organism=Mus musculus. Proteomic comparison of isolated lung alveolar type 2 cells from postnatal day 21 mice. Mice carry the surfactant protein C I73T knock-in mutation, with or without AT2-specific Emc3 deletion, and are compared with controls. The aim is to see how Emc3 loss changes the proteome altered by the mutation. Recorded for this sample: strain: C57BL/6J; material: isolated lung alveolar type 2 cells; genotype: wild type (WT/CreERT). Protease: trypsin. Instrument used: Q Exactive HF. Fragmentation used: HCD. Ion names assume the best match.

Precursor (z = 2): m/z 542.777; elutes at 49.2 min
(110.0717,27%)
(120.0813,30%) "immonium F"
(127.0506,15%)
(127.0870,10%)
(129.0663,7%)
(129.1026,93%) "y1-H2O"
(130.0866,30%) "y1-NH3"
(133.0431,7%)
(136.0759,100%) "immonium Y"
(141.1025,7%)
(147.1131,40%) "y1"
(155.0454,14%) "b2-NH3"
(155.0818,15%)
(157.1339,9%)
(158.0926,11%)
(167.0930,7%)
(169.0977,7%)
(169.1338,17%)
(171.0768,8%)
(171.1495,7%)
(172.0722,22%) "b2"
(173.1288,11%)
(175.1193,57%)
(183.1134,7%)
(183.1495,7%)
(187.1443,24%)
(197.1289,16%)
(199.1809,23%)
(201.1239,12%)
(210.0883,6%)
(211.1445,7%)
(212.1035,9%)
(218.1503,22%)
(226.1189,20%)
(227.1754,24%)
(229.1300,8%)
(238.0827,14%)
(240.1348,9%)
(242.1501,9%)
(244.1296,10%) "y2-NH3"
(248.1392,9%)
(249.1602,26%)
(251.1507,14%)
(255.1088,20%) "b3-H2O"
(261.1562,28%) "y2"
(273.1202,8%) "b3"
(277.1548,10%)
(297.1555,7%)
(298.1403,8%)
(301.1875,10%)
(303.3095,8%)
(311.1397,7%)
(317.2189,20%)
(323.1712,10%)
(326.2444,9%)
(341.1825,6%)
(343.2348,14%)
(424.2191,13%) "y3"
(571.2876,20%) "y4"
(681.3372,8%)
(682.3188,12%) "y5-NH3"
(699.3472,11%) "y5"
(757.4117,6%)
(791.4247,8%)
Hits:
1) GNTLQFYNK (confidence 99%)
Molecular formula: C49H73N13O15 | Monoisotopic mass: 1083.5349 Da | Share of listed intensity explained: 42% | Bond coverage: 7 of 8 | Species: Mus musculus | Neutral mass: 1083.539 Da